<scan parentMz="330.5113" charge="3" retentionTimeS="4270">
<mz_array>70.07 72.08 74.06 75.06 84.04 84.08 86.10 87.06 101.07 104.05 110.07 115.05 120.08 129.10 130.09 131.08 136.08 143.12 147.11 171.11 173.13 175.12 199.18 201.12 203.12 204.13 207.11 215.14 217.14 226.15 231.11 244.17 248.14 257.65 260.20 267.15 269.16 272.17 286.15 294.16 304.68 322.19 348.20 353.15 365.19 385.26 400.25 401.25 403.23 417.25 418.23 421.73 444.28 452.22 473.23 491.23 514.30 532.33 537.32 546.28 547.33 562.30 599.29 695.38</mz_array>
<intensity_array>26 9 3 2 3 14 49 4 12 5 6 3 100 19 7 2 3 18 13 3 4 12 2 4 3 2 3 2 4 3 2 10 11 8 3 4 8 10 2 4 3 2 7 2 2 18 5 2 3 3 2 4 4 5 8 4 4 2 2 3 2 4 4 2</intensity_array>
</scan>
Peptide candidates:
  FFSAHGVPK (confidence 0.99)
Elemental formula: C48H68N12O11; Bonds covered: 7 of 8; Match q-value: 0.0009; Stretches of unproven order: G6-V7
Assignments: 70.07 = imm(P), 72.08 = imm(V), 74.06 = y1++, 84.08 = imm(K-NH3), 110.07 = imm(H), 120.08 = imm(F), 129.10 = y1-H2O, 130.09 = y1-NH3, 147.11 = y1, 226.15 = y2-H2O, 244.17 = y2, 267.15 = a2, 269.16 = y5++, 294.16 = int. HGV, 304.68 = y6++, 348.20 = y7++, 353.15 = int. SAHG, 365.19 = int. AHGV, 400.25 = y4, 421.73 = y8++, 537.32 = y5, 695.38 = y7

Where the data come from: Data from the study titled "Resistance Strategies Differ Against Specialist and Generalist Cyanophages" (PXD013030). Conditions of this sample: organism: Synechococcus; treatment: cyanophage infection. Peptides were produced with trypsin as the protease. Precursors were fragmented using HCD; instrument: Q Exactive.